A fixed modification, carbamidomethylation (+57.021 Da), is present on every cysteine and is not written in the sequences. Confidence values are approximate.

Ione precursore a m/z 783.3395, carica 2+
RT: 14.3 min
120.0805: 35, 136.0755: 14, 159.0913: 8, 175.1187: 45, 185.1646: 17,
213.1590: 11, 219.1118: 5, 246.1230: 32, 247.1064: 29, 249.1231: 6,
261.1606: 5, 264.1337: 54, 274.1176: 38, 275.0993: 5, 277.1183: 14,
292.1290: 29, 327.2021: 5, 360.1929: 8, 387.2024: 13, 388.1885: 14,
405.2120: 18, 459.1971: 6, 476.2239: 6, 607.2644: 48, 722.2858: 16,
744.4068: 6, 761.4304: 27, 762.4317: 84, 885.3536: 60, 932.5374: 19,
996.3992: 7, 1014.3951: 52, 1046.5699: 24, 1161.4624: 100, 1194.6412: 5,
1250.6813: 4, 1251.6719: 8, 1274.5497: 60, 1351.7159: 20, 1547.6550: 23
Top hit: QYIFEYDMWDR
ID confidence: high, 99%
Other contenders: none in contention
PTMs: none; Chemical formula: C73H96N16O21S; Theoretical neutral mass: 1564.6657 Da; Precursor error: -0.8 ppm; Intensity explained: 66%; Neutral mass: 1564.664 Da; Order not shown by the fragments: Q1-Y2, W9-D10
What each peak is: 120.0805 imm F, 136.0755 imm Y, 159.0913 imm W, 175.1187 y1, 249.1231 internal FE-CO, 261.1606 internal IF, 264.1337 a2, 274.1176 b2-H2O, 275.0993 b2-NH3, 277.1183 internal FE, 292.1290 b2, 387.2024 b3-H2O, 388.1885 b3-NH3, 405.2120 b3, 459.1971 y3-NH3, 476.2239 y3, 607.2644 y4, 722.2858 y5, 885.3536 y6, 1014.3951 y7, 1161.4624 y8, 1274.5497 y9

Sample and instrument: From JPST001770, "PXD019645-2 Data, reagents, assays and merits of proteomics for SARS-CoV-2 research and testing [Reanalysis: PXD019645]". Protease for the digest: trypsin. MS used: Orbitrap Fusion Lumos.